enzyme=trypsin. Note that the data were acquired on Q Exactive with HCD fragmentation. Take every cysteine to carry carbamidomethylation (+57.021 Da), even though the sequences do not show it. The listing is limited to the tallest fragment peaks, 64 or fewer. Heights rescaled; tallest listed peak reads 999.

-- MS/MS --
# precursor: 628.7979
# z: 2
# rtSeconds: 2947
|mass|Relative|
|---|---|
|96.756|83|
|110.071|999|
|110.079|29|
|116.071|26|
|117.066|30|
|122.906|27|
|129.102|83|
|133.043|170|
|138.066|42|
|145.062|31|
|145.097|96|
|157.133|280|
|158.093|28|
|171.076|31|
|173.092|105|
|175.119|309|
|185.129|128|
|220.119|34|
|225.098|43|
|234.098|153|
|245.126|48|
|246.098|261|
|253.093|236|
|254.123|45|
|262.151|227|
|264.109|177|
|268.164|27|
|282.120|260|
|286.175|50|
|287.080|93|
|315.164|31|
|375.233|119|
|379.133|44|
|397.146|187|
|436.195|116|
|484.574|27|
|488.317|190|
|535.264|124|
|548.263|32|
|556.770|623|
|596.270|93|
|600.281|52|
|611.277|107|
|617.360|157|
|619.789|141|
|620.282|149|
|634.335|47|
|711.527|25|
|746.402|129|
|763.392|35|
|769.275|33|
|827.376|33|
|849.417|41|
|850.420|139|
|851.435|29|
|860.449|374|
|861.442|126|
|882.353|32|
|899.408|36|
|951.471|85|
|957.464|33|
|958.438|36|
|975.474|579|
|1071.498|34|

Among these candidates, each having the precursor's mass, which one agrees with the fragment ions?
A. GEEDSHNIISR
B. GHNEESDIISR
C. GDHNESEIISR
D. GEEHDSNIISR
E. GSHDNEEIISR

Which one? E, GSHDNEEIISR.

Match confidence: 99%
Annotation: {"y1": 175.119, "y2": 262.151, "y3": 375.233, "y4": 488.317, "y5": 617.360, "y6": 746.402, "y7": 860.449, "y8": 975.474, "y9(2+)": 556.770, "y10(2+)": 600.281, "b2": 145.062, "b3": 282.120, "b4": 397.146, "b7": 769.275, "b8": 882.353, "y1-NH3": 158.093, "y2-NH3": 245.126, "y8-H2O": 957.464, "y8-NH3": 958.438, "y9-NH3(2+)": 548.263, "b3-H2O": 264.109, "b4-H2O": 379.133, "a2": 117.066, "a3": 254.123, "prec-H2O(2+)": 619.789, "prec-NH3(2+)": 620.282, "SH internal": 225.098, "HD internal": 253.093, "H immonium": 110.071}